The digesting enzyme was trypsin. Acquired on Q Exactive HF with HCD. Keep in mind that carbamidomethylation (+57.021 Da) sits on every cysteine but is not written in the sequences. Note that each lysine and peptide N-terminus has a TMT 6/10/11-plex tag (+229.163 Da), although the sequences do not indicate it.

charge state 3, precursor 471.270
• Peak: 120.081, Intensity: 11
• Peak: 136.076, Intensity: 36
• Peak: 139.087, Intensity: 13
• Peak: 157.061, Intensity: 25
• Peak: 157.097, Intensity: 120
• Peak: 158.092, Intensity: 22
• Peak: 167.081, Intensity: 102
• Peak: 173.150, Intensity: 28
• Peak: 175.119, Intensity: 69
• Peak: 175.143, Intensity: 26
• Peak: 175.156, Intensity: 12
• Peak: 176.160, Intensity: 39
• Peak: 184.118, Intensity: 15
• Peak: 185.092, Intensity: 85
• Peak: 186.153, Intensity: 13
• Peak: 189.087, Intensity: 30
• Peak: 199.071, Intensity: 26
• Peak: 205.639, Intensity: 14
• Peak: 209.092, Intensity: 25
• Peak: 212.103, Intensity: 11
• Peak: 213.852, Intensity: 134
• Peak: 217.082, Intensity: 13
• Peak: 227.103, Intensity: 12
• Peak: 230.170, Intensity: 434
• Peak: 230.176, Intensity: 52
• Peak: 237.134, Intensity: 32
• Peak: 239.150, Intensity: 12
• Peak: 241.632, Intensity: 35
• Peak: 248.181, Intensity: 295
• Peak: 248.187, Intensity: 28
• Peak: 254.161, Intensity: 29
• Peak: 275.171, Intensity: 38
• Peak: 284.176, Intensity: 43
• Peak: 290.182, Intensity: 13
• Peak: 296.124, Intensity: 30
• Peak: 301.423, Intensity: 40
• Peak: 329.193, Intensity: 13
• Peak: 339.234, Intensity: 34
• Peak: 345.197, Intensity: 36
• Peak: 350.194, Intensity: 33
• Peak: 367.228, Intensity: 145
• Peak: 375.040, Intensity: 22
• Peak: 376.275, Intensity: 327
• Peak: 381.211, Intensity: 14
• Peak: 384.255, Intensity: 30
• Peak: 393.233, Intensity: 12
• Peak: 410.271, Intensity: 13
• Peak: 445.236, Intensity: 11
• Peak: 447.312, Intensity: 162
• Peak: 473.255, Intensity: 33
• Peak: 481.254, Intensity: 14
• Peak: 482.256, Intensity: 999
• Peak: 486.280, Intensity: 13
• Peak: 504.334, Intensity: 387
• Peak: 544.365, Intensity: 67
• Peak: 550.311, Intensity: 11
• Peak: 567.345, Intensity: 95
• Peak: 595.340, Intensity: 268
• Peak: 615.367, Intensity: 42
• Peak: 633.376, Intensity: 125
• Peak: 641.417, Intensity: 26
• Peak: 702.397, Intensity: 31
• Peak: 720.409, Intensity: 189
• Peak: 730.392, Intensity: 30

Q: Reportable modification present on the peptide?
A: None to report.

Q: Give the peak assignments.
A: {"y1": 376.275, "y2": 447.312, "y3": 504.334, "y4": 633.376, "y5": 720.409, "b1": 367.228, "b1++": 184.118, "b2": 482.256, "b2++": 241.632, "b3": 595.340, "y4-H2O": 615.367, "y5-H2O": 702.397, "b5-H2O++": 381.211, "a1": 339.234, "a3": 567.345, "internal PS-CO": 157.097, "internal PS-H2O": 167.081, "internal PS": 185.092, "internal SE-CO": 189.087, "internal SE-H2O": 199.071, "internal SE": 217.082, "tag ion": 230.170}

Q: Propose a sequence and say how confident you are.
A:
- HDLPSEGAK: 0.99